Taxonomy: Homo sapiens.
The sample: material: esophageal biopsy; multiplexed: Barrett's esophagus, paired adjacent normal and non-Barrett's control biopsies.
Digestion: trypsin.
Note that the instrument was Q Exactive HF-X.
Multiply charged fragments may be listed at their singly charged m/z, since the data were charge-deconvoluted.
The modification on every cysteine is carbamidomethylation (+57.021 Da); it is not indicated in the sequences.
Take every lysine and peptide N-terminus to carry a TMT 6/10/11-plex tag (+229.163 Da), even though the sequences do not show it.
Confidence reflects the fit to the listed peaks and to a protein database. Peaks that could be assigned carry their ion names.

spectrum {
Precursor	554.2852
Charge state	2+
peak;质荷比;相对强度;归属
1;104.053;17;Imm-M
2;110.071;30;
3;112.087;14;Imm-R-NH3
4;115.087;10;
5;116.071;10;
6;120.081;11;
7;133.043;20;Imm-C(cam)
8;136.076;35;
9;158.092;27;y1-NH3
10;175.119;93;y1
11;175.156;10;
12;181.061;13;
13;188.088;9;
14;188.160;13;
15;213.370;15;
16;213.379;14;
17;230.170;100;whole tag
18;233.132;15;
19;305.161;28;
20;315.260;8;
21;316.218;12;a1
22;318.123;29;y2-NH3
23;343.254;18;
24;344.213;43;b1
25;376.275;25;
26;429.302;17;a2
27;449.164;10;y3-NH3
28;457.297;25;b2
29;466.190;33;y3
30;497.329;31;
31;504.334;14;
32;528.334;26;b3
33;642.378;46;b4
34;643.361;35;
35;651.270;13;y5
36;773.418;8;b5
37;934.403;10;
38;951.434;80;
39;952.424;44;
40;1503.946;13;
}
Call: NIANMCR (prob. 99%)
Molecular formula: C41[13C]4H79N14[15N]O13S2 | Calculated mass: 1106.5528 Da | Precursor error: +2.8 ppm | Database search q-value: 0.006 | Organism: Homo sapiens